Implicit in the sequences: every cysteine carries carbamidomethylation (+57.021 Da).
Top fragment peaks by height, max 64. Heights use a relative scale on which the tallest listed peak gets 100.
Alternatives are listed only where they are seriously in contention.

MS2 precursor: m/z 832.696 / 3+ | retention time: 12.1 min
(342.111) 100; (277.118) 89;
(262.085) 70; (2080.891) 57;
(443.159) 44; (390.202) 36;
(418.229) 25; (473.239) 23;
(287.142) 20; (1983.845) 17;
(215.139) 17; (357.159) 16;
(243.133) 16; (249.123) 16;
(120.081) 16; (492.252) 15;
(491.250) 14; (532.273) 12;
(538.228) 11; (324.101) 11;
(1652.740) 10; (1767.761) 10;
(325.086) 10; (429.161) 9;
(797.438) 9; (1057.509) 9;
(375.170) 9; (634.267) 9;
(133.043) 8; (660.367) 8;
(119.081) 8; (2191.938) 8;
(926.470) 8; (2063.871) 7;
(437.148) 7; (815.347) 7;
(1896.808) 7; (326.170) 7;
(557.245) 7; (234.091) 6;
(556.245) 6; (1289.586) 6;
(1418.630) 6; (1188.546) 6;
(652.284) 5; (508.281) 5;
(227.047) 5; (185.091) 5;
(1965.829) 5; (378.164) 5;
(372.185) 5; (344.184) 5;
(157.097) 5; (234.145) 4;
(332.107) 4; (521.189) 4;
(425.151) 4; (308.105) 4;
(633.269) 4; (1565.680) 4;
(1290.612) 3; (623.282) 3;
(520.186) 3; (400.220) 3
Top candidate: (ac)-MIEPSEDSFETMMEHKNPSSK
Assignment confidence: 99%
PTMs: acetylation on the N-terminus
Formula: C104H162N26O39S3
Theoretical neutral mass: 2495.0655 Da
Cleavages seen: 15 of 20
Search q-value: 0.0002
Observed mass: 2495.066 Da
Marked peaks: 120.081 (imm(F)), 234.145 (y2), 287.142 (b2), 332.107 (SED internal), 378.164 (FET internal), 400.220 (y4-H2O), 418.229 (y4), 429.161 (PSED internal), 532.273 (y5), 660.367 (y6), 926.470 (y8), 1057.509 (y9), 1188.546 (y10), 1289.586 (y11), 1418.630 (y12), 1652.740 (y14), 1767.761 (y15), 1896.808 (y16), 1965.829 (y17-H2O), 1983.845 (y17), 2063.871 (y18-NH3), 2080.891 (y18), 2191.938 (y19-H2O)

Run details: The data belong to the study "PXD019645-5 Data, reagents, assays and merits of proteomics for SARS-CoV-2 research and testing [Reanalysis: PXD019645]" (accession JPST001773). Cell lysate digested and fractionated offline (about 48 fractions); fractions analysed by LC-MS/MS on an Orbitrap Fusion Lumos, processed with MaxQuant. The enzyme used for digestion was trypsin. Note that the instrument was Orbitrap Fusion Lumos.